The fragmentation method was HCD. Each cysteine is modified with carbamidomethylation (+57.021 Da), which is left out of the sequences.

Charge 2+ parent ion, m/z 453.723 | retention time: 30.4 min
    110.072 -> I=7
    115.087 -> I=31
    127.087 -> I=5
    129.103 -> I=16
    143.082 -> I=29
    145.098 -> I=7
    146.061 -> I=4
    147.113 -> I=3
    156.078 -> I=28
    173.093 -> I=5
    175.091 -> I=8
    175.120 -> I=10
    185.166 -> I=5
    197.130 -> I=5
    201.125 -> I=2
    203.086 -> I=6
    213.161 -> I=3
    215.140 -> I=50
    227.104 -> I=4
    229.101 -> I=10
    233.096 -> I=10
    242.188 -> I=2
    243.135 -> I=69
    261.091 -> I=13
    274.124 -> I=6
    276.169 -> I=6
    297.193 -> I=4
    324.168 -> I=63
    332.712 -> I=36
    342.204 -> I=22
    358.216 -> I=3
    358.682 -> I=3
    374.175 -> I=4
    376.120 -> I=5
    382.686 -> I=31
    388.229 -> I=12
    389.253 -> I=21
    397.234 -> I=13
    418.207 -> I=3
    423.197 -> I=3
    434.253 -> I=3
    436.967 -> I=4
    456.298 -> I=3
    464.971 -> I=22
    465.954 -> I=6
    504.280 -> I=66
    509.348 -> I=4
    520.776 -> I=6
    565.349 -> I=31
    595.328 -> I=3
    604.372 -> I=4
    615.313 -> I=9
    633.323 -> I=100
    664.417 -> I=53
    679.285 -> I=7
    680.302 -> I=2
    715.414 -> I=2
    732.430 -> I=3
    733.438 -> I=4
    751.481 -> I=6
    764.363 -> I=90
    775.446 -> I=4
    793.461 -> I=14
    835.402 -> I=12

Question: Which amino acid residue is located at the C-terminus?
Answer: Arginine, written R.

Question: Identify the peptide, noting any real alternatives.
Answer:
1. AAMEDLTR (99%)

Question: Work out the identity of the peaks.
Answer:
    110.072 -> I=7 n/a
    115.087 -> I=31 a2
    127.087 -> I=5 n/a
    129.103 -> I=16 n/a
    143.082 -> I=29 b2
    145.098 -> I=7 n/a
    146.061 -> I=4 n/a
    147.113 -> I=3 n/a
    156.078 -> I=28 n/a
    173.093 -> I=5 n/a
    175.091 -> I=8 internal AM-CO
    175.120 -> I=10 y1
    185.166 -> I=5 n/a
    197.130 -> I=5 internal LT-H2O
    201.125 -> I=2 n/a
    203.086 -> I=6 internal AM
    213.161 -> I=3 n/a
    215.140 -> I=50 internal LT
    227.104 -> I=4 n/a
    229.101 -> I=10 n/a
    233.096 -> I=10 internal ME-CO
    242.188 -> I=2 n/a
    243.135 -> I=69 n/a
    261.091 -> I=13 internal ME
    274.124 -> I=6 b3
    276.169 -> I=6 y2
    297.193 -> I=4 n/a
    324.168 -> I=63 n/a
    332.712 -> I=36 n/a
    342.204 -> I=22 n/a
    358.216 -> I=3 n/a
    358.682 -> I=3 n/a
    374.175 -> I=4 y6-NH3²⁺
    376.120 -> I=5 internal MED
    382.686 -> I=31 y6²⁺
    388.229 -> I=12 n/a
    389.253 -> I=21 y3
    397.234 -> I=13 n/a
    418.207 -> I=3 y7²⁺
    423.197 -> I=3 n/a
    434.253 -> I=3 n/a
    436.967 -> I=4 n/a
    456.298 -> I=3 n/a
    464.971 -> I=22 n/a
    465.954 -> I=6 n/a
    504.280 -> I=66 y4
    509.348 -> I=4 n/a
    520.776 -> I=6 n/a
    565.349 -> I=31 n/a
    595.328 -> I=3 n/a
    604.372 -> I=4 n/a
    615.313 -> I=9 y5-H2O
    633.323 -> I=100 y5
    664.417 -> I=53 n/a
    679.285 -> I=7 n/a
    680.302 -> I=2 n/a
    715.414 -> I=2 n/a
    732.430 -> I=3 n/a
    733.438 -> I=4 n/a
    751.481 -> I=6 n/a
    764.363 -> I=90 y6
    775.446 -> I=4 n/a
    793.461 -> I=14 n/a
    835.402 -> I=12 y7

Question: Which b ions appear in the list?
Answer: b2 and b3.

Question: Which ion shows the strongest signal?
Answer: That's y5 at m/z 633.323, in other words the last 5 residues (EDLTR), charge 1+.